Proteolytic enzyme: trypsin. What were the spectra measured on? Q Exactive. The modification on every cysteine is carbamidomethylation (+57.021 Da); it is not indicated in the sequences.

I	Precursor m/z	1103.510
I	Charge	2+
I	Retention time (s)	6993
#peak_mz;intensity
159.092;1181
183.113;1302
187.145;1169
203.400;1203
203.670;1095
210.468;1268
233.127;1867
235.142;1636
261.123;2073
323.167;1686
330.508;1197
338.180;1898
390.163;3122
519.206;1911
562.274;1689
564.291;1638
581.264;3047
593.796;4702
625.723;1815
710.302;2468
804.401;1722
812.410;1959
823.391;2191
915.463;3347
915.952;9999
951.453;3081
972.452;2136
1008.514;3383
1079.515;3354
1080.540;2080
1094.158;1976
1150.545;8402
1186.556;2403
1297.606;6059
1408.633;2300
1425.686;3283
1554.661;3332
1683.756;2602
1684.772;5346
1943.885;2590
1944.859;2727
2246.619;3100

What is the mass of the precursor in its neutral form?
By the relation M = (m/z − 1.00728) × 2, M is 2205.005 Da.

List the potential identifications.
YVPYEEQFAQQIENEYR (very high)

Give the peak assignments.
338.180 = y2 | 581.264 = y4 | 710.302 = y5 | 823.391 = y6 | 951.453 = y7 | 1079.515 = y8 | 1150.545 = y9 | 1297.606 = y10 | 1425.686 = y11 | 1683.756 = y13 | 1943.885 = y15 | 972.452 = y15 2+ | 1408.633 = y11-NH3 | 235.142 = a2 | 390.163 = PYE internal | 519.206 = PYEE internal